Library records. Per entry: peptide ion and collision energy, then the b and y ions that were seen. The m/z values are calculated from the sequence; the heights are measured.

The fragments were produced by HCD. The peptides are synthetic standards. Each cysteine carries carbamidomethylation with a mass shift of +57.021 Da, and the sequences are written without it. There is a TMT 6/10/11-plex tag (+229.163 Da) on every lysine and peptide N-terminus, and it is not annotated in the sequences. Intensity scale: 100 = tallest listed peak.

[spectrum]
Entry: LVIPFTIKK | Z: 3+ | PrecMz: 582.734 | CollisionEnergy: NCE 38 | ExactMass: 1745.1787
# m/z,abundance,label
343.254,33,b1
367.270,3,y2++
376.276,14,y1
423.812,4,y3++
442.323,46,b2
474.336,9,y4++
547.871,4,y5++
555.407,48,b3
596.397,100,y6++
652.939,23,y7++
685.962,5,b8++
702.473,19,y8++
733.534,6,y2
799.528,3,b5
846.618,3,y3
900.576,2,b6
947.665,3,y4
1094.734,2,y5
1191.786,19,y6

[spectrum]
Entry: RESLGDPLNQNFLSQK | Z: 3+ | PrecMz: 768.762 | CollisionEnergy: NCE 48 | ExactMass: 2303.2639
# m/z,abundance,label
193.639,4,b1++
258.161,5,b2++
301.677,7,b3++
358.219,2,b4++
376.276,36,y1
386.271,10,b1
386.729,8,b5++
444.243,100,b6++
492.769,12,b7++
504.334,12,y2
515.314,3,b2
549.311,3,b8++
591.366,25,y3
602.346,4,b3
606.333,3,b9++
704.450,8,y4
772.451,6,b5
851.519,2,y5
887.478,31,b6
965.562,1,y6
1211.658,1,b9

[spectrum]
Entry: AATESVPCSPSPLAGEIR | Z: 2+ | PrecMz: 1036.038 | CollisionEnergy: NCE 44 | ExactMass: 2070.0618
# m/z,abundance,label
175.119,53,y1
288.203,41,y2
301.207,100,b1
372.244,65,b2
417.246,3,y3
473.292,46,b3
545.304,8,y5
602.335,90,b4
658.388,2,y6
689.367,75,b5
755.441,15,y7
788.435,22,b6
842.473,3,y8
885.488,1,b7
939.526,14,y9
1026.558,6,y10
1045.519,1,b8
1132.551,1,b9
1186.589,3,y11
1283.641,17,y12
1382.710,1,y13
1469.742,3,y14

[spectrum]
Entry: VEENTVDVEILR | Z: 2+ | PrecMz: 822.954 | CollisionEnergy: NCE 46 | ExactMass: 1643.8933
# m/z,abundance,label
175.119,100,y1
288.203,18,y2
329.239,42,b1
401.287,33,y3
458.281,37,b2
530.330,7,y4
587.324,27,b3
629.398,58,y5
701.367,30,b4
744.425,4,y6
802.414,21,b5
843.493,2,y7
901.483,5,b6
944.541,3,y8
1016.510,30,b7
1058.584,2,y9
1115.578,3,b8
1187.627,2,y10
1244.621,2,b9

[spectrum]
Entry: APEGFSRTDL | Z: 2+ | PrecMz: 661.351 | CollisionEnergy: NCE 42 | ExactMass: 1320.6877
# m/z,abundance,label
132.102,4,y1
247.129,7,y2
301.207,100,b1
348.177,2,y3
398.260,5,b2
487.766,15,b7++
504.278,4,y4
511.251,2,y9++
527.303,24,b3
538.290,4,b8++
584.324,47,b4
591.310,5,y5
595.804,28,b9++
731.393,24,b5
738.378,2,y6
795.400,33,y7
818.425,13,b6
924.442,9,y8
1021.495,42,y9